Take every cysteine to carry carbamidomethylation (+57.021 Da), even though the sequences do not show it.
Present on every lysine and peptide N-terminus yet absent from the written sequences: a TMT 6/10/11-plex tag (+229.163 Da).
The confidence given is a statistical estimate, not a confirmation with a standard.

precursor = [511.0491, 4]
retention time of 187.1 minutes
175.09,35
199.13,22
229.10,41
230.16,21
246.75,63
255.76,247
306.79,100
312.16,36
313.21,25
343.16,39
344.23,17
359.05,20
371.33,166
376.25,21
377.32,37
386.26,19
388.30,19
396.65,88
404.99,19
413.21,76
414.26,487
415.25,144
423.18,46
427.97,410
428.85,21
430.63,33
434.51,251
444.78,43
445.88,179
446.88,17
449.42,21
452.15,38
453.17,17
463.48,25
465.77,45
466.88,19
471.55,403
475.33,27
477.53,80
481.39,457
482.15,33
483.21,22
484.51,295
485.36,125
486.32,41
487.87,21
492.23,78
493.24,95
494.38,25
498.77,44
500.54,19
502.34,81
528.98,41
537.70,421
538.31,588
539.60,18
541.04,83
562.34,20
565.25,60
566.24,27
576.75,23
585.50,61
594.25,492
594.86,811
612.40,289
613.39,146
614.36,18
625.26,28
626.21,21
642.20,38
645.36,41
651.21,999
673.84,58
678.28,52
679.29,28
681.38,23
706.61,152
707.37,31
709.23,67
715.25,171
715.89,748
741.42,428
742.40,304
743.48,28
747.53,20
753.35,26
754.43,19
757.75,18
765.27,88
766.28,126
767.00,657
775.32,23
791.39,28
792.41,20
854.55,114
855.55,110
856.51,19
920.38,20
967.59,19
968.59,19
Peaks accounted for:
ion	m/z
y1+	175.09
y4++	255.76
b4++	306.79
y2+	312.16
b1+	343.16
b5++	371.33
y11+++	396.65
y3+	413.21
b2+	414.26
b2+ M+1	415.25
y12+++	434.51
y8++	445.88
y13+++	477.53
y9++	481.39
b7++	484.51
y4-H2O+	492.23
y4-NH3+	493.24
y4-NH3+ M+1	494.38
y10++	537.70
b8++	541.04
y11++	594.25
b4+	612.40
b4+ M+1	613.39
y5+	625.26
y12++	651.21
y6-H2O+	678.28
y13++	715.25
b5+	741.42
y7+	753.35
y14++	765.27
b13++	766.28
b6+	854.55
Suggested sequence: LAVVELLLAHGADPTHR
Confidence: 99%
Alternative assignments: -
Elemental formula: C89[13C]4H154N25[15N]O25
Monoisotopic mass: 2040.1683 Da
Precursor error: -0.5 ppm
Intensity explained: 51%
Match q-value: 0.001
Neutral mass: 2040.167 Da
Residues whose order the peaks leave open: G11-A12

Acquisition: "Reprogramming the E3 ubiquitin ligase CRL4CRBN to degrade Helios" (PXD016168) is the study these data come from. Sample source (organism): Homo sapiens. Sample conditions: run type: fraction series; strain: Jurkat; material: cells; health: T-cell acute lymphoblastic leukemia cell line; time: 4 hours; tmt channels: vehicle (DMSO) x3, ALV1 1 µM, ALV2 1 µM; fraction: 4. Enzymatic digestion was performed using trypsin. The instrument in this experiment was Orbitrap Fusion Lumos; ions were fragmented by CID. Fragment masses are of low resolution, good to about 0.5 m/z.